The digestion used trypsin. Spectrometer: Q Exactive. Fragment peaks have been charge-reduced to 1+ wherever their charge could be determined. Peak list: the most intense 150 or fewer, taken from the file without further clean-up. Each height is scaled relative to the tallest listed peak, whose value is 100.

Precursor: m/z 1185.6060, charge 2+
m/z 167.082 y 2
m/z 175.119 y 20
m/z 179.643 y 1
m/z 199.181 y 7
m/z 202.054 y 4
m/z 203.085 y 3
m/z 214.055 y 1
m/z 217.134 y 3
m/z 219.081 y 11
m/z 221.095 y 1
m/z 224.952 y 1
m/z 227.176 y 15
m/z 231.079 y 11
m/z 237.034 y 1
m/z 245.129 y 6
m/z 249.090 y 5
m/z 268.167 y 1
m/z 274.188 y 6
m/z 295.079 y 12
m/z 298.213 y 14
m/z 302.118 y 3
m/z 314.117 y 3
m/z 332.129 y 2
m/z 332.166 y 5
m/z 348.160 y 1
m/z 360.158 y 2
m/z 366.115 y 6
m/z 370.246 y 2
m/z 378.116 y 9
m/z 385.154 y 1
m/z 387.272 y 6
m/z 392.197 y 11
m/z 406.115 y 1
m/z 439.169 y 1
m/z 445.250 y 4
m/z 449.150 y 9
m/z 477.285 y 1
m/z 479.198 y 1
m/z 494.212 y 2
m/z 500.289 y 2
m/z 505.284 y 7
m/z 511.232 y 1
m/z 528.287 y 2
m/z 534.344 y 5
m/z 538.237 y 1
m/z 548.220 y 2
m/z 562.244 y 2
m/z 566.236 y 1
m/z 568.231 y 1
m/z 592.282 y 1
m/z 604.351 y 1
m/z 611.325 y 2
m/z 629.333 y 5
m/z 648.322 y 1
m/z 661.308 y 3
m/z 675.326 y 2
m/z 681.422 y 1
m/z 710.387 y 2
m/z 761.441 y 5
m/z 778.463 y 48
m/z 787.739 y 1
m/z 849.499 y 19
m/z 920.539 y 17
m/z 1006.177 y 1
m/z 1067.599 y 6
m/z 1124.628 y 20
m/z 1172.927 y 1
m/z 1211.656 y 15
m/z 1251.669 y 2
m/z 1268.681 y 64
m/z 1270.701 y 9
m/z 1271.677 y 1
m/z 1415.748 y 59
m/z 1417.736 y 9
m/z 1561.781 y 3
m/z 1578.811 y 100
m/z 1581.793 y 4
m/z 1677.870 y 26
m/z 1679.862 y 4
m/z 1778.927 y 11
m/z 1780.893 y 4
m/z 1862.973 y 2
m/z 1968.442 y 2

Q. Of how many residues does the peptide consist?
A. 21 residues.

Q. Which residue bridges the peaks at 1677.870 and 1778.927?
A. The two peaks differ by 101.057; this matches threonine (T), residue mass 101.048.

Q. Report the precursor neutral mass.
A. By the relation M = (m/z − 1.00728) × 2, M is 2369.197 Da.

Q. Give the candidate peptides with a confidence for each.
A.
1) LLAM(+15.99)M(+15.99)TVYFGSGFAAPFFIVR	99%

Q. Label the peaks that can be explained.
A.
175.119: y(1)
199.181: a(2)
217.134: internal PF-CO
219.081: internal AM(+15.99)
221.095: internal M(+15.99)T-CO
227.176: b(2)
231.079: internal M(+15.99)T-H2O
245.129: internal PF
249.090: internal M(+15.99)T
274.188: y(2)
295.079: internal M(+15.99)M(+15.99)
298.213: b(3)
332.166: internal LAM(+15.99)
348.160: internal M(+15.99)TV
366.115: internal AM(+15.99)M(+15.99)
370.246: y(3)-NH3
387.272: y(3)
392.197: internal PFF
445.250: b(4)
479.198: internal LAM(+15.99)M(+15.99)
505.284: internal PFFI
528.287: b(5)-CH4SO
534.344: y(4)
592.282: b(5)
604.351: internal PFFIV
629.333: b(6)-CH4SO
675.326: b(6)-H2O
761.441: y(6)-NH3
778.463: y(6)
849.499: y(7)
920.539: y(8)
1067.599: y(9)
1124.628: y(10)
1211.656: y(11)
1268.681: y(12)
1415.748: y(13)
1561.781: y(14)-NH3
1578.811: y(14)
1677.870: y(15)
1778.927: y(16)

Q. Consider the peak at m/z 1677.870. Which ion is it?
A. The ion y(15) gives the peak at m/z 1677.870; it corresponds to the last 15 residues (VYFGSGFAAPFFIVR), charge 1+.

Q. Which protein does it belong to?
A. Cytochrome c oxidase subunit 7C, mitochondrial (Cox7c, P17665), residues 37 to 57.

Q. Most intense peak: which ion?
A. m/z 1578.811, ion y(14), the last 14 residues (YFGSGFAAPFFIVR), charge 1+.